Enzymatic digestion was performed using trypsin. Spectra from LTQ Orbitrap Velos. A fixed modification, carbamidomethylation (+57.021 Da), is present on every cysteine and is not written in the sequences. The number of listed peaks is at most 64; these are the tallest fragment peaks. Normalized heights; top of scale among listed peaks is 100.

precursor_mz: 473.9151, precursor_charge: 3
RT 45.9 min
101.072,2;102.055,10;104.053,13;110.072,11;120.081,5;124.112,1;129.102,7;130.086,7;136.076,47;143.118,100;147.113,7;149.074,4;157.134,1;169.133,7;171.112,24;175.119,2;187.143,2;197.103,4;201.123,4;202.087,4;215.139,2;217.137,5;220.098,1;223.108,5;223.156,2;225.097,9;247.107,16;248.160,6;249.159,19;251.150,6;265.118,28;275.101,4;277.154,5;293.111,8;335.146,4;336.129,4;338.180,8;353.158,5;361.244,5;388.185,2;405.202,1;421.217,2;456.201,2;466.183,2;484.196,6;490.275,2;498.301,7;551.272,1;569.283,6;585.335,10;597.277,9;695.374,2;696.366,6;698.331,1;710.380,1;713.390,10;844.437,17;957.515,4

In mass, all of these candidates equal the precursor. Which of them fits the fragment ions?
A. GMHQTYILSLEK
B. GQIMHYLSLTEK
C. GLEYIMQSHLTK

Option C: GLEYIMQSHLTK.

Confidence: secure
Fragment matches: 143.118 a(2); 136.076 immonium Y; 265.118 int EY-28; 171.112 b(2); 249.159 int YI-28; 844.437 y(7); 104.053 immonium M; 110.072 immonium H; 102.055 immonium E; 585.335 y(5); 713.390 y(6); 225.097 int SH; 338.180 int SHL; 293.111 int EY; 129.102 y(1)-18; 498.301 y(4); 130.086 y(1)-17; 147.113 y(1); 248.160 y(2); 484.196 int MQSH; 696.366 y(6)-17; 251.150 int HL; 361.244 y(3); 277.154 int YI; 353.158 int QSH; 335.146 int QSH-18; 957.515 y(8); 275.101 int EY-18; 197.103 int SH-28; 187.143 int LT-28; 215.139 int LT; 101.072 immonium Q; 223.156 int HL-28